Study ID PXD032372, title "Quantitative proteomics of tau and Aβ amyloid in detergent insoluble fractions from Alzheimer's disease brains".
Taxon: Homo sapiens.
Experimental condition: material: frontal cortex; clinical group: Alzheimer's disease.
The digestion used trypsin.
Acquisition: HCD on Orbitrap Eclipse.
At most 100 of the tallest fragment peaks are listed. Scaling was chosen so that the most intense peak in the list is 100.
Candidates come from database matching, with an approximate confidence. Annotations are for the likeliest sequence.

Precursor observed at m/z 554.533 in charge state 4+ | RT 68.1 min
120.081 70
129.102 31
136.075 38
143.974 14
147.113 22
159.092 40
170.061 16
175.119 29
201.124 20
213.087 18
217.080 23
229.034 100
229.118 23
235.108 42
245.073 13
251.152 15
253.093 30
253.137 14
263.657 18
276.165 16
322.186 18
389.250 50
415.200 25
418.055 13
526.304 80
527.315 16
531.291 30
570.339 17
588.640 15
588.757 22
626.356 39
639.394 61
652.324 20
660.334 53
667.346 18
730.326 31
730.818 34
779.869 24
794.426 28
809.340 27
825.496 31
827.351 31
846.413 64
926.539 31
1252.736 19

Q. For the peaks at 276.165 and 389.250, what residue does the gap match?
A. Taking the difference yields 113.085, in agreement with leucine or isoleucine (L/I), residue mass 113.084.

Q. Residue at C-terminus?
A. Arginine, i.e. R.

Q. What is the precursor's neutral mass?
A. From (m/z − 1.00728) × 4 we get 2214.103 Da.

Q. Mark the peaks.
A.
ion	m/z
y1	175.12
b2	253.09
y4(2+)	263.66
y2	276.17
y3	389.25
y4	526.30
y11(2+)	626.36
y5	639.39
b14-H2O(2+)	730.33
b8-H2O	809.34
y7	825.50
b8	827.35
y8	926.54

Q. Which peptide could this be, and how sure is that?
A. HDEASSLSHPDLTSVIHLTR (firm, 99%)

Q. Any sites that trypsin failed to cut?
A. Missed cleavages: none.

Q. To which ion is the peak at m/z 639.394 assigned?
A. m/z 639.394, ion y5, the last 5 residues (IHLTR), charge 1+.